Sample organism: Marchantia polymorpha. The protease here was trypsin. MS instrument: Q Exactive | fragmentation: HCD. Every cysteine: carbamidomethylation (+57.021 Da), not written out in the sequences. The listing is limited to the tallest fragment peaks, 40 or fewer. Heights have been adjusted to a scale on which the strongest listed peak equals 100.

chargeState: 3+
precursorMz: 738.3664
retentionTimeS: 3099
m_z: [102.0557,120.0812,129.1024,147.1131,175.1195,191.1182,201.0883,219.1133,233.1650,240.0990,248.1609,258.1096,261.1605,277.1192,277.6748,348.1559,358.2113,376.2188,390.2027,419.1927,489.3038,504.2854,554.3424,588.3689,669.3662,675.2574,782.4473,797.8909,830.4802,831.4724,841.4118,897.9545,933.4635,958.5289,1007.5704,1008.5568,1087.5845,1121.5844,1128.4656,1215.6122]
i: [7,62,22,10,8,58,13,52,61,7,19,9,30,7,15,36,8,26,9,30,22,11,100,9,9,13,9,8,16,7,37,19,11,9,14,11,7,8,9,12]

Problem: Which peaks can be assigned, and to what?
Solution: 147.1131: y1 +K, 554.3424: y5, 277.6748: y5^2+, 669.3662: y6 +D, 782.4473: y7 +L, 1007.5704: y9 +PQ, 504.2854: y9^2+, 797.8909: y14^2+, 841.4118: y15^2+ +S, 897.9545: y16^2+ +I, 219.1133: b2 +AF, 348.1559: b3 +E, 419.1927: b4 +A, 129.1024: y1-H2O, 191.1182: a2, 201.0883: EA internal, 277.1192: FE internal, 102.0557: imm(E), 120.0812: imm(F)

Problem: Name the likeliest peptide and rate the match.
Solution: AFEAISDDDKNPQLDPGRPK - 99%
Probable second peptide in the scan: FLEQQNQVLQTK, 2+, precursor 738.40. Ions: 248.1609: y2, 261.1605: b2, 376.2188: y3, 390.2027: b3, 489.3038: y4, 588.3689: y5, 958.5289: y8